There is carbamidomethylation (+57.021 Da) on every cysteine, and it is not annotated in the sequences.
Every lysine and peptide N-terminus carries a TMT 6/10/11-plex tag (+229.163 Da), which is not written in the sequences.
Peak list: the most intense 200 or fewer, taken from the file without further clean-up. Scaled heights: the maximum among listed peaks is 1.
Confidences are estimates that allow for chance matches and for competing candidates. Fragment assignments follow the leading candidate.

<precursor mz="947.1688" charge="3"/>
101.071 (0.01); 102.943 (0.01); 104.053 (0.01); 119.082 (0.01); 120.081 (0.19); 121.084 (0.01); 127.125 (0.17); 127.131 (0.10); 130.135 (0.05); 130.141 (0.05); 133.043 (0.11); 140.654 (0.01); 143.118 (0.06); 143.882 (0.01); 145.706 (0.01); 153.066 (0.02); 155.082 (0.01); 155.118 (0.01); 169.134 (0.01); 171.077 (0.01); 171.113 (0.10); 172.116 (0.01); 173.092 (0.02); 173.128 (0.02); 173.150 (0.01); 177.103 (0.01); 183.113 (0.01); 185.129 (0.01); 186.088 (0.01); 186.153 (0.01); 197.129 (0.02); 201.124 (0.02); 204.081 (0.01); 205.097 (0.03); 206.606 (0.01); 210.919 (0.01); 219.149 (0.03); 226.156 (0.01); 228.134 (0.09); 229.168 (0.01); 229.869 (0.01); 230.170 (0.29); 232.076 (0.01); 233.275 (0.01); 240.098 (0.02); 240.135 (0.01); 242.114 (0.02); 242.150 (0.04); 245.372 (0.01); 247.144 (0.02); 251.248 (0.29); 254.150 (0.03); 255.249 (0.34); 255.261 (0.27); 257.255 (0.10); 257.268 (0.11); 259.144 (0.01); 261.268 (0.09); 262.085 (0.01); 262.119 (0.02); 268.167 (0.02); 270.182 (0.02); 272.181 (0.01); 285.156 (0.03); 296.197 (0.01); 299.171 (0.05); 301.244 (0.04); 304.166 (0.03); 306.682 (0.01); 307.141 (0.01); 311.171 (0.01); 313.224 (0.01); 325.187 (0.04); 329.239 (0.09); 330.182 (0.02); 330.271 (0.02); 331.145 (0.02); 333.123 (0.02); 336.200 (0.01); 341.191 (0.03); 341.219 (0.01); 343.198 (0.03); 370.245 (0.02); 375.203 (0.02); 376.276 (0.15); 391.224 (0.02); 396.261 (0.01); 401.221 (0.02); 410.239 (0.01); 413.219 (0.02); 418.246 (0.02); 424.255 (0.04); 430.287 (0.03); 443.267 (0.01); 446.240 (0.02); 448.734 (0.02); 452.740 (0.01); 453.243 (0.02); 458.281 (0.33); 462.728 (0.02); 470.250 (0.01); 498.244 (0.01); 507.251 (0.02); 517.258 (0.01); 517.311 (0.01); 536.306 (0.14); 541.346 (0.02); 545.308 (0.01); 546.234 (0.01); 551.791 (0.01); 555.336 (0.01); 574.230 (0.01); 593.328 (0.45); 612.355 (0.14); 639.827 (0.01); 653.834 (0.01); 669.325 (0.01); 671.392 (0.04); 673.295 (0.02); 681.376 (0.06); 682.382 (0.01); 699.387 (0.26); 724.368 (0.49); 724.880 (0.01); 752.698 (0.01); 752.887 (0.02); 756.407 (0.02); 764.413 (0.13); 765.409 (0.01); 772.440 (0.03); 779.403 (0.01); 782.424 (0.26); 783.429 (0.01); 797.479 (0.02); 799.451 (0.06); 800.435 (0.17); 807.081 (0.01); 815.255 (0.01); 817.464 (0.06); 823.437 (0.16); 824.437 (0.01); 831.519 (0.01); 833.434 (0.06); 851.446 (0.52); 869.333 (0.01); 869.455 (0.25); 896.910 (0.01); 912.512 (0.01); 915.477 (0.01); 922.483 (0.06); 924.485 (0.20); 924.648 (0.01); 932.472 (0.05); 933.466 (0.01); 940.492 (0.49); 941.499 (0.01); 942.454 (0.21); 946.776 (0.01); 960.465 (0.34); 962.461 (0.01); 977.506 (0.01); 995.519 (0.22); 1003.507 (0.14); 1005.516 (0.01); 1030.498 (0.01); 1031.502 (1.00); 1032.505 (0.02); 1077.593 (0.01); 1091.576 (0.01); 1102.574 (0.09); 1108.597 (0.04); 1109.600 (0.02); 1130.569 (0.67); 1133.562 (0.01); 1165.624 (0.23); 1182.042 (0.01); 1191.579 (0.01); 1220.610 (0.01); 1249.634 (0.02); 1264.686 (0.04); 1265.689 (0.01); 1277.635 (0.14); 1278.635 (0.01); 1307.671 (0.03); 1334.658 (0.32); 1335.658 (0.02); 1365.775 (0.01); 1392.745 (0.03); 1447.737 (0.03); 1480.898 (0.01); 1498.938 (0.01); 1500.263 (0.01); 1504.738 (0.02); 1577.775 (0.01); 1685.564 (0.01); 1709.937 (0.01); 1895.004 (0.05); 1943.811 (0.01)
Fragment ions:
376.276  y1
536.306  y2
593.328  y3
724.368  y4
823.437  y5
924.485  y6
995.519  y7
1108.597  y8
1165.624  y9
1264.686  y10
1392.745  y12
1709.937  y15
329.239  b1
458.281  b2
555.336  b3
612.355  b4
699.387  b5
800.435  b6
960.465  b7
1031.502  b8
1130.569  b9
1277.635  b10
1334.658  b11
1447.737  b12
977.506  y7-H2O
1091.576  y8-NH3
681.376  b5-H2O
782.424  b6-H2O
942.454  b7-H2O
301.244  a1
430.287  a2
671.392  a5
772.440  a6
932.472  a7
1003.507  a8
1102.574  a9
143.118  internal AV-CO
155.082  internal PG
171.113  internal AV
173.092  internal AT
173.128  internal TV-CO
177.103  internal FG-CO
183.113  internal TV-H2O
185.129  internal LA
201.124  internal TV
204.081  internal CA-CO
205.097  internal FG
219.149  internal VF-CO
228.134  internal GLG
232.076  internal CA
242.114  internal PGS
242.150  internal LGA
247.144  internal VF
262.085  internal TC
270.182  internal VGL
285.156  internal GAVG
299.171  internal GLGA
304.166  internal VFG
331.145  internal CAV
333.123  internal TCA
341.219  internal LGAV
343.198  internal GLAT
375.203  internal AVFG
574.230  internal PGSTCA
104.053  immonium M
120.081  immonium F
133.043  immonium C(cam)
230.170  whole tag
127.125  reporter
127.131  reporter
130.135  reporter
130.141  reporter
121.084  immonium F+i
172.116  internal AV+i
682.382  b5-H2O+i
783.429  b6-H2O+i
824.437  y5+i
1032.505  b8+i
1109.600  y8+i
1265.689  y10+i
1278.635  b10+i
1335.658  b11+i
Hits:
1. VEPGSTCAVFGLGAVGLATVMGCK, probability 99%
Modifications: only the fixed ones; Precursor mass error: -0.1 ppm; Intensity explained: 67%; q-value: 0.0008; From protein: Alcohol dehydrogenase 1-like (A0A3Q2GMJ4); Location: 190-213; Organism: Cyprinodon variegatus; Measured neutral mass: 2838.485 Da

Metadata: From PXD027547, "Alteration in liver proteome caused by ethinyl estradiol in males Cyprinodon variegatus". The sample was taken from Cyprinodon variegatus. Sample conditions: run type: fraction series; material: liver; sex: male; TMT mix: 5 ethinyl estradiol 100 ng/L pools and 5 solvent control (DMSO) pools; time: 7 days exposure. Protein cleavage by trypsin. Recorded on LTQ Orbitrap Elite.